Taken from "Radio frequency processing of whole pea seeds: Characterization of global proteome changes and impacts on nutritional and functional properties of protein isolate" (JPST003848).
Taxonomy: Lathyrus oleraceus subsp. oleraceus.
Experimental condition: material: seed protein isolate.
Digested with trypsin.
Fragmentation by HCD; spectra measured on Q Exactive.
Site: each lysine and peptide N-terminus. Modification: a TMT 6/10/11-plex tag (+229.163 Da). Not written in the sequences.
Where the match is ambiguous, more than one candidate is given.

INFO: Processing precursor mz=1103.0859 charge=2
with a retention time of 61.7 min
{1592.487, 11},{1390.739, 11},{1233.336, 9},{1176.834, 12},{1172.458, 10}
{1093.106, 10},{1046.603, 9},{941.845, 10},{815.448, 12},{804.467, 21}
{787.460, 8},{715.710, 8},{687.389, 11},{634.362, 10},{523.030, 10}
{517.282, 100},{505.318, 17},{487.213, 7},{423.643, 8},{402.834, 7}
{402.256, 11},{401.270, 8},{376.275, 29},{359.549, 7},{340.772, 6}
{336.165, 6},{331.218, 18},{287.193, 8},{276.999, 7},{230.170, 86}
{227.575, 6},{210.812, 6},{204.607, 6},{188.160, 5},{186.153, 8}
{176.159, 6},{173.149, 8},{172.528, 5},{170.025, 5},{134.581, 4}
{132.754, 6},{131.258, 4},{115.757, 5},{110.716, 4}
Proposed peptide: TADLGQGASELEGLEEK [99%]
PTMs: only the fixed ones
Elemental formula: C88[13C]8H159N21[15N]2O35
Monoisotopic mass: 2204.1578 Da
Mass error: -0.3 ppm
Intensity explained: 59%
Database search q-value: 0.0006
Organism: Pisum sativum
Termini: one end was not made by the enzyme
Order not fixed by the main ion series: L4-G5, G7-E10, L11-E12, G13-L14
Annotation:
intact tag 230.170
b1 331.218
y1 376.275
b2 402.256
y2 505.318
b3 517.282
y3 634.362
b5 687.389
y5 804.467
b6 815.448
y7 1046.603
y11 1390.739